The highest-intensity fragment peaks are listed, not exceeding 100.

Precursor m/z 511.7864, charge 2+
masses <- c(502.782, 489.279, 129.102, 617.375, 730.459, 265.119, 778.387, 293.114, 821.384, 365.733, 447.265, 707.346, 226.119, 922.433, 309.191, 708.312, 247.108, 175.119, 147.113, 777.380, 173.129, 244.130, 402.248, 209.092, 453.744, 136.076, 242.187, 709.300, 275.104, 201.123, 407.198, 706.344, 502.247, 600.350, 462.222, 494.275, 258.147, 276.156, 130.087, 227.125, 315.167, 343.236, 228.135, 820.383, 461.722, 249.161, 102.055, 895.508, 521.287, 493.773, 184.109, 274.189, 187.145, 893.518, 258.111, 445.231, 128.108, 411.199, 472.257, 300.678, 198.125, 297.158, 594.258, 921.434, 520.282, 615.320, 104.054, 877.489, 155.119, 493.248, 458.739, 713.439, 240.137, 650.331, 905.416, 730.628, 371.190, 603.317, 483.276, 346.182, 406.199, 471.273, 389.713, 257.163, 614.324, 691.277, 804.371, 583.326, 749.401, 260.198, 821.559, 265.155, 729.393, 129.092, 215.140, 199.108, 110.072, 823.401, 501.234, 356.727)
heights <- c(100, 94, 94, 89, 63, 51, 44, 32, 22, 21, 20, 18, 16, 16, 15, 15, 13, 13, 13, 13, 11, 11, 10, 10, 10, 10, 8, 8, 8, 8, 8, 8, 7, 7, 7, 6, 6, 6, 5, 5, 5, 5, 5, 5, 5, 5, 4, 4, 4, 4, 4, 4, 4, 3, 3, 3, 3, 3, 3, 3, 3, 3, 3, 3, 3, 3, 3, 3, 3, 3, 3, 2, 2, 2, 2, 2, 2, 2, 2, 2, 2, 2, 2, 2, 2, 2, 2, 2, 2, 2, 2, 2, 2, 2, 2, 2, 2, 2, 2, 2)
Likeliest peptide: EYLKSQVR
Est. probability: 99%
Elemental formula: C45H75N13O14 | Calculated mass: 1021.5556 Da | Precursor mass error: +2.5 ppm | Bonds covered: 7 of 7 | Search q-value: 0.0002 | Protein's organism: Methanococcus maripaludis | Precursor neutral mass: 1021.558 Da | Residues the ladder does not order: none
Peaks accounted for:
| m/z | ion |
|---|---|
| 102.055 | a1 |
| 136.076 | immonium Y |
| 175.119 | y1 |
| 228.135 | internal QV |
| 242.187 | internal LK |
| 257.163 | y2-NH3 |
| 265.119 | a2 |
| 274.189 | y2 |
| 275.104 | b2-H2O |
| 293.114 | b2 |
| 300.678 | y5-NH3 2+ |
| 309.191 | y5 2+ |
| 356.727 | y6-H2O 2+ |
| 365.733 | y6 2+ |
| 402.248 | y3 |
| 406.199 | b3 |
| 447.265 | y7 2+ |
| 471.273 | y4-H2O |
| 472.257 | y4-NH3 |
| 489.279 | y4 |
| 502.782 | prec-H2O 2+ |
| 600.350 | y5-NH3 |
| 603.317 | b5-H2O |
| 617.375 | y5 |
| 713.439 | y6-NH3 |
| 730.459 | y6 |
| 893.518 | y7 |
Likely interfering peptide: DKAGEIMEK/2 at m/z 510.76, with y1 147.113, b2 244.130, y2 276.156, b3 315.167, y3 407.198, b5 501.234, y4 520.282, y6 706.344, y7 777.380

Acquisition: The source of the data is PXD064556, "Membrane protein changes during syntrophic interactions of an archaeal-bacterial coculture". Species listed for the study: Nitratidesulfovibrio vulgaris str. Hildenborough and Methanococcus maripaludis S2. Conditions of this sample: treatment: monoculture; material: whole cells; medium: CCMA medium, anaerobic, 37 °C; time: stationary phase. Digest: trypsin. The instrument in this experiment was Orbitrap Exploris 480; ions were fragmented by HCD.